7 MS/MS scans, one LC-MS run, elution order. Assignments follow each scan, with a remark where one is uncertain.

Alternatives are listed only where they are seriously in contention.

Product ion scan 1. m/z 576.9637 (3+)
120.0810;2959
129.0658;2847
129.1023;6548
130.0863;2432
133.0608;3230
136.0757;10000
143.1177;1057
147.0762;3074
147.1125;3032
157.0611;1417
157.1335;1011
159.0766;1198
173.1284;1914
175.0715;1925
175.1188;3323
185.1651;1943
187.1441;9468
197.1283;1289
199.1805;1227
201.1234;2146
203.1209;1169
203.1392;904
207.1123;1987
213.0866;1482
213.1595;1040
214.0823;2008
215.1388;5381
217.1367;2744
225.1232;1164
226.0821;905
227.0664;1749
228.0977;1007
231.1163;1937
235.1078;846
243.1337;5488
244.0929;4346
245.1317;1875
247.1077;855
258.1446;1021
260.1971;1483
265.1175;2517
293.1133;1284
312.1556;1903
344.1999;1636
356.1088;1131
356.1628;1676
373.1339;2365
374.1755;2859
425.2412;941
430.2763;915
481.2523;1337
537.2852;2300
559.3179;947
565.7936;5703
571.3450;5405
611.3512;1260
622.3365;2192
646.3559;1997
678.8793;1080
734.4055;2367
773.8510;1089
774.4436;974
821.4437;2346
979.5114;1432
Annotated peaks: 175.1188: y1 +R, 430.2763: y4 +AAL, 559.3179: y5 +E, 646.3559: y6 +S, 774.4436: y7 +K, 537.2852: y10^2 +PSD, 565.7936: y11^2 +G, 622.3365: y12^2 +L, 678.8793: y13^2 +L, 244.0929: b2 +DQ, 373.1339: b3 +E, 734.4055: y14-H2O^2, 226.0821: b2-H2O, 227.0664: b2-NH3, 356.1088: b3-NH3
Candidates:
1. DQELLGPSDKSEAALR | 0.99
Modified residues: none
Precursor mass error: +0.2 ppm
Matched intensity: 22%
Order not shown by the fragments: D1-Q2, P7-D9, A13-L15

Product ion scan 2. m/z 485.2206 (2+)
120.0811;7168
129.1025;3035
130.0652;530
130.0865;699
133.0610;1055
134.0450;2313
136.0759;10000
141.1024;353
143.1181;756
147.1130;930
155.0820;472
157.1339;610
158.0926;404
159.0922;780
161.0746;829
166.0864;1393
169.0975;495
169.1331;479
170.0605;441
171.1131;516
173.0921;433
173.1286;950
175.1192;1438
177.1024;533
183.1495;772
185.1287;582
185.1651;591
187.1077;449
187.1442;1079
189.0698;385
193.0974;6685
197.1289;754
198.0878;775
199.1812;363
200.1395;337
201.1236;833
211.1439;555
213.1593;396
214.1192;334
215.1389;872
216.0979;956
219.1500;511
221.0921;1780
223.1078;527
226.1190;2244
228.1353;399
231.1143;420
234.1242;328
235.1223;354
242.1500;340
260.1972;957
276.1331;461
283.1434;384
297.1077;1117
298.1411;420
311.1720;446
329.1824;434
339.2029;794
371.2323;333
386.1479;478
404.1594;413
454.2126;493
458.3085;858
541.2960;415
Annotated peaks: 134.0450: y1 +D, 297.1077: y2 +Y, 189.0698: b2 +GM, 404.1594: b4 +NT, 386.1479: b4-H2O, 161.0746: a2, 311.1720: internal NTL-H2O, 329.1824: internal NTL, 136.0759: imm. Y
Candidates:
1. GMNTLVGYD | 0.50

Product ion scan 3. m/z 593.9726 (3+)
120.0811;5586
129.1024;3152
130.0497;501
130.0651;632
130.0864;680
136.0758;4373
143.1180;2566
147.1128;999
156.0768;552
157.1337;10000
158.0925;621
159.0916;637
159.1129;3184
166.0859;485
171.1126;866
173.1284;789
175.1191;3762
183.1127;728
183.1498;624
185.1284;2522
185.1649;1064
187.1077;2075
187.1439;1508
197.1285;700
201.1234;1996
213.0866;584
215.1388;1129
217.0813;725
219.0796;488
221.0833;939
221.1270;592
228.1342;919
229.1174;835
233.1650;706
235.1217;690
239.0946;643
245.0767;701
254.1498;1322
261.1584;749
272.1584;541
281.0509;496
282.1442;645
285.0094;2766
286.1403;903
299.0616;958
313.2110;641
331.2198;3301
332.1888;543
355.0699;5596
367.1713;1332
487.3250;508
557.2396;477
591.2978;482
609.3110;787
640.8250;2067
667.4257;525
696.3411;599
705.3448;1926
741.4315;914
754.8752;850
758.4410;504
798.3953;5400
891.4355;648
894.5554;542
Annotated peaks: 175.1191: y1 +R, 331.2198: y2 +R, 609.3110: y4 +YD, 640.8250: y11^2, 705.3448: y12^2 +E, 754.8752: y13^2 +V, 798.3953: y14^2 +S, 185.1284: b2 +AI, 272.1584: b3 +S, 158.0925: y1-NH3, 313.2110: y2-H2O, 591.2978: y4-H2O, 891.4355: y7-NH3, 696.3411: y12-H2O^2, 254.1498: b3-H2O, 157.1337: a2, 159.1129: internal SV-CO, 173.1284: internal IS-CO, 183.1127: internal IS-H2O, 187.1077: internal SV, 201.1234: internal IS, 229.1174: internal VE, 286.1403: internal VEG, 136.0758: imm. Y
Candidates:
1. AISVEGMAIALDYDRR | 0.90
Modified residues: none
Precursor mass error: -1.4 ppm
Matched intensity: 53%
Order not shown by the fragments: A1-I2, G6-D12, Y13-D14

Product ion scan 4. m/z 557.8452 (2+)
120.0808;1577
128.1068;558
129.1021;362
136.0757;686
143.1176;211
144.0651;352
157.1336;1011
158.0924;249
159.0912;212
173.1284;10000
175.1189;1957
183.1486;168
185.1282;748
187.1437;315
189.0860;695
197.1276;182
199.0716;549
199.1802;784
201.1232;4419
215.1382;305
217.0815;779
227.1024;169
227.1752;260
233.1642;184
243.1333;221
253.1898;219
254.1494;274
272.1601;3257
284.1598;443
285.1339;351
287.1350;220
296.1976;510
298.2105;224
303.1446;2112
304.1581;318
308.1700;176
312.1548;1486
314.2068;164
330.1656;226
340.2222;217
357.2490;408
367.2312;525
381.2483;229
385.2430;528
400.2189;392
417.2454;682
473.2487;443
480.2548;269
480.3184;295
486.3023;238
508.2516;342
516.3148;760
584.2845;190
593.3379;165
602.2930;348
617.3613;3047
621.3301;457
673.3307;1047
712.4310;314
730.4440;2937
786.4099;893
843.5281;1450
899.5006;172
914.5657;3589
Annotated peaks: 175.1189: y1 +R, 304.1581: y2 +E, 417.2454: y3 +L, 516.3148: y4 +V, 617.3613: y5 +T, 730.4440: y6 +L, 843.5281: y7 +L, 914.5657: y8 +A, 201.1232: b2 +SI, 272.1601: b3 +A, 385.2430: b4 +L, 158.0924: y1-NH3, 287.1350: y2-NH3, 400.2189: y3-NH3, 712.4310: y6-H2O, 254.1494: b3-H2O, 367.2312: b4-H2O, 480.3184: b5-H2O, 173.1284: a2, 357.2490: a4, 157.1336: internal IA-CO, 185.1282: internal IA, 187.1437: internal LT-CO, 197.1276: internal LT-H2O, 199.1802: internal LL-CO, 215.1382: internal LT, 227.1752: internal LL, 243.1333: internal LE, 296.1976: internal LTV-H2O, 298.2105: internal IAL, 314.2068: internal LTV
Candidates:
1. SIALLTVLER | 0.99
Modified residues: none
Precursor mass error: +0.1 ppm
Matched intensity: 71%
Order not shown by the fragments: S1-I2

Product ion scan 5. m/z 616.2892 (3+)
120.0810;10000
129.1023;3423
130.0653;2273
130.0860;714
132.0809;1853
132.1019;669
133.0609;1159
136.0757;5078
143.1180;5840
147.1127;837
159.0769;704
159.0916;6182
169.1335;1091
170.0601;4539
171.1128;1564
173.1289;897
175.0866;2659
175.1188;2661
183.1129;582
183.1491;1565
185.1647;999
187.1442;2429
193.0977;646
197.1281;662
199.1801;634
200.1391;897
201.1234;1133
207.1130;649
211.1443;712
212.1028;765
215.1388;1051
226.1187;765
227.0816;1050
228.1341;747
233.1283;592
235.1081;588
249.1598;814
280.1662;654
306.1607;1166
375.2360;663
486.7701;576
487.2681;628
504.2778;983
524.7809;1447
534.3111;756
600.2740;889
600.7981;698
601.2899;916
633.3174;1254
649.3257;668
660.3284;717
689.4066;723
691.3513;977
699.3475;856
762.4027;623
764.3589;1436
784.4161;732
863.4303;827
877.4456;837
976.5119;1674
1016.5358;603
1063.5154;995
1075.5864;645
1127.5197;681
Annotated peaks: 175.1188: y1 +R, 1127.5197: y8, 649.3257: y5-CH4SO, 877.4456: y7-CH4SO, 1063.5154: y8-CH4SO, 136.0757: imm. Y, 159.0916: imm. W
Candidates:
1. WGEPIHWDLDM(+15.99)YIR | 0.35

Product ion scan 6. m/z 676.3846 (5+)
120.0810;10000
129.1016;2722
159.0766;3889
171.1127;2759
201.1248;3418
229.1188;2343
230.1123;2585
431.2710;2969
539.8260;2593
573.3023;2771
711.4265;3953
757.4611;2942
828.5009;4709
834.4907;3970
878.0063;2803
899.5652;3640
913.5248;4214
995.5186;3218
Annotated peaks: 431.2710: y4, 757.4611: y7 +INV, 828.5009: y8 +A, 539.8260: y10^2 +HL, 711.4265: y13^2 +MVL, 834.4907: y15^2 +FV, 878.0063: y16^2 +S, 913.5248: y17^2 +A, 171.1127: b2 +AV, 995.5186: b9, 159.0766: internal TG, 201.1248: internal LS, 230.1123: internal TGA, 120.0810: imm. F
Candidates:
1. AVLSKEYGFVLLTGAASFVMVLHLAINVGKAR picked at isotope +3 | 0.90
Modified residues: none
Matched intensity: 82%
Order not shown by the fragments: A1-V2, L3-F9, V10-A15, F18-V19, M20-L22, H23-L24, I26-V28, G29-R32

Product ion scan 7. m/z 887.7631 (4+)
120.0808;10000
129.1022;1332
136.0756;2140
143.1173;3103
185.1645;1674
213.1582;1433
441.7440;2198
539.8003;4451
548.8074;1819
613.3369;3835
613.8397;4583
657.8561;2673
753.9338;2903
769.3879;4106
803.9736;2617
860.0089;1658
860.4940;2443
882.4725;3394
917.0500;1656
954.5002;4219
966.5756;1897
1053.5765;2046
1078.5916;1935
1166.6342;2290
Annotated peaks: 954.5002: y7, 1053.5765: y8 +V, 1166.6342: y9 +L, 753.9338: y13^2, 860.0089: y15^2 +IV, 129.1022: y1-H2O, 143.1173: a2, 185.1645: internal VI-CO, 213.1582: internal VI, 120.0808: imm. F, 136.0756: imm. Y
Candidates:
1. GIPPGTTMALLLTFAMVIIVGALVLVGFFHYRK picked at isotope +2 | 0.60

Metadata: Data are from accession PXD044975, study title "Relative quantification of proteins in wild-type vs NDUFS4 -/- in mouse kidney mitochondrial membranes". In terms of species, the sample is from Mus musculus. The study examines how loss of complex I subunit NDUFS4, in a mouse model of Leigh syndrome, affects complex I structure, assembly and function. This dataset gives label-free relative quantification of proteins in kidney mitochondrial membranes from wild-type and ndufs4 knockout littermates, with repeated injections of one sample per genotype. Sample conditions: material: kidney mitochondrial membranes; genotype: wild type; health: healthy; time: age 4-5 weeks. Protease: trypsin. Fragmentation by HCD; spectra measured on Q Exactive HF.